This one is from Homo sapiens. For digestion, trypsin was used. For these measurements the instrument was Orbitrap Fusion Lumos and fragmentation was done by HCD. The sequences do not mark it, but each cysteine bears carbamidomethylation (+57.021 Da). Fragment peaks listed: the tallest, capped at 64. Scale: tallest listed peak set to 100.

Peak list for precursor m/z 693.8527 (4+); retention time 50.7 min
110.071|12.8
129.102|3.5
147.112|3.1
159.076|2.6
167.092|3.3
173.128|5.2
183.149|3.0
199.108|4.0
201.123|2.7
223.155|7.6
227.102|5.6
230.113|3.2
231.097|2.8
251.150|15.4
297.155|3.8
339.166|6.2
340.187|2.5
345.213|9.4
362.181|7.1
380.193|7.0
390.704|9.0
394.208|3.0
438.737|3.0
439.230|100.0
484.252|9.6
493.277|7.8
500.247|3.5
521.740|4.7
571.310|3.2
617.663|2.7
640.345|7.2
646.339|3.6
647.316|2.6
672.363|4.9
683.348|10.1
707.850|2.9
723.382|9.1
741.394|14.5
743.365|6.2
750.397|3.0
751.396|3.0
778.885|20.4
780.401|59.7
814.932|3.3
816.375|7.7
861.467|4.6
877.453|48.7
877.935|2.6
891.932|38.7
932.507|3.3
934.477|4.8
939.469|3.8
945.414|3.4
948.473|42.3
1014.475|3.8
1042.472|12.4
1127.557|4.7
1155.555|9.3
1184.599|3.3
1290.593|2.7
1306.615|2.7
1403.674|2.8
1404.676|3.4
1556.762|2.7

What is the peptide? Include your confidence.
HLEIFTPPGGGGHGGAAPELPPAQPRPD
How sure: almost certain, 99%

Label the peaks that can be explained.
110.071,H immonium
199.108,int(TP)
223.155,a2
227.102,int(PE)
231.097,y2
251.150,b2
297.155,int(PAQ)
340.187,int(PEL)
362.181,b3-H2O
380.193,b3
390.704,y7++
394.208,int(PPAQ)
439.230,y8++
484.252,y4
493.277,b4
640.345,b5
683.348,y6
707.850,b15++
723.382,b6-H2O
741.394,b6
743.365,b16++
778.885,b17++
780.401,y7
877.453,y8
891.932,b19++
939.469,b20-H2O++
948.473,b20++
1184.599,b25-H2O++
1556.762,b17

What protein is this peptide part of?
Forkhead box protein K2 (FOXK2, Q01167), residues 79 to 106.